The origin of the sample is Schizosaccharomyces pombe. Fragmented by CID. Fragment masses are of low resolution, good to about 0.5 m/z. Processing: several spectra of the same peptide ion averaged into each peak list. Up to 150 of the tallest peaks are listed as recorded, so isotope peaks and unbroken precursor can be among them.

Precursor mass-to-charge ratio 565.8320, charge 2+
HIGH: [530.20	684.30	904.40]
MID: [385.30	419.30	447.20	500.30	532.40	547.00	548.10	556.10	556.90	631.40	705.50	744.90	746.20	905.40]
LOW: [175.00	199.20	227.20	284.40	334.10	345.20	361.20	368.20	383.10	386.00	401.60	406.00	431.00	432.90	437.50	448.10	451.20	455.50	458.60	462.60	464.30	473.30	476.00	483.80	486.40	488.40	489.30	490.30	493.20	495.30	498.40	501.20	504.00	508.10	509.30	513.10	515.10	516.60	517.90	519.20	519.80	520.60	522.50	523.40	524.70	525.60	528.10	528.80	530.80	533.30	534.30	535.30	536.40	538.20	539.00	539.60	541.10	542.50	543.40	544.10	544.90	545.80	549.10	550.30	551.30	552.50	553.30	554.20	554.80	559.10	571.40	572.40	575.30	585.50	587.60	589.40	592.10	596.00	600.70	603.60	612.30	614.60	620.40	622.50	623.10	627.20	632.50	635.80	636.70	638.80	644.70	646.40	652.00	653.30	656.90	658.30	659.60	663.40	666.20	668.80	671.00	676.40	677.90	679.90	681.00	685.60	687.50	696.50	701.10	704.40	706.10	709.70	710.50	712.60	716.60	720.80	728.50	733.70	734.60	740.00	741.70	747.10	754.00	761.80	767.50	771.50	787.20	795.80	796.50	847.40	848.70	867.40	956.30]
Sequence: IIGYLADPLR
ID confidence: very strong, 99%
PTMs: none
Formula: C53H87N13O14
Calculated mass: 1129.6495 Da
Share of listed intensity explained: 37%
Assignments: y1 at 175.00 | y3 at 385.30 | y4 at 500.30 | y6 at 684.30 | y7 at 847.40 | y8 at 904.40 | b2 at 227.20 | b4 at 447.20 | b6 at 631.40 | b7 at 746.20 | y5-H2O at 553.30 | a2 at 199.20 | a4 at 419.30 | a5 at 532.40 | parent-H2O++ at 556.90 | b4 13C at 448.10 | y4 13C at 501.20 | b6 13C at 632.50 | b7 13C at 747.10 | y8 13C at 905.40